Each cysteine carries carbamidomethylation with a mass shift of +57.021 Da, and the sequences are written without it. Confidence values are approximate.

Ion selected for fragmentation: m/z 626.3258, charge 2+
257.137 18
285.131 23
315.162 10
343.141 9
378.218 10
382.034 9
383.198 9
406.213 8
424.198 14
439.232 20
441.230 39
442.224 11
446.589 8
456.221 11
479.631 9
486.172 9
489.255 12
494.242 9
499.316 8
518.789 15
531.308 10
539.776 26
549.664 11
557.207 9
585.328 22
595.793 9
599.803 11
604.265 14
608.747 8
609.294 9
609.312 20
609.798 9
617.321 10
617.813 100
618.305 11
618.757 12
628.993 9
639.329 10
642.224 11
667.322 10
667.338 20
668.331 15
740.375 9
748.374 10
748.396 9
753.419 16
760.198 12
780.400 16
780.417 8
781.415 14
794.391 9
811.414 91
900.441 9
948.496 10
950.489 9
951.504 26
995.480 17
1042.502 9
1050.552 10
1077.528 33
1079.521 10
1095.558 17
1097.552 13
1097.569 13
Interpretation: HFRPELPAER
ID confidence: 99%
Elemental formula: C56H86N18O15 | Theoretical neutral mass: 1250.6520 Da | Error: -11.9 ppm | Cleavages seen: 7 of 9 | Specificity: one end was not made by the enzyme
Assignments:
mz,ion
585.33,y5
811.41,y7
406.21,y7 2+
285.13,b2
441.23,b3
667.32,b5
780.40,b6
439.23,b7 2+
948.50,b8
1077.53,b9
794.39,y7-NH3
950.49,y8-NH3
1097.57,y9-NH3
257.14,a2
639.33,a5
617.32,p-H2O 2+
617.81,p-NH3 2+
383.20,int RPE

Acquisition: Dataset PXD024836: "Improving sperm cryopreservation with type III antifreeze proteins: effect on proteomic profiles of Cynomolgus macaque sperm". Sample details: organism: Macaca fascicularis; material: sperm. Proteins were digested with trypsin. Data acquired on timsTOF Pro.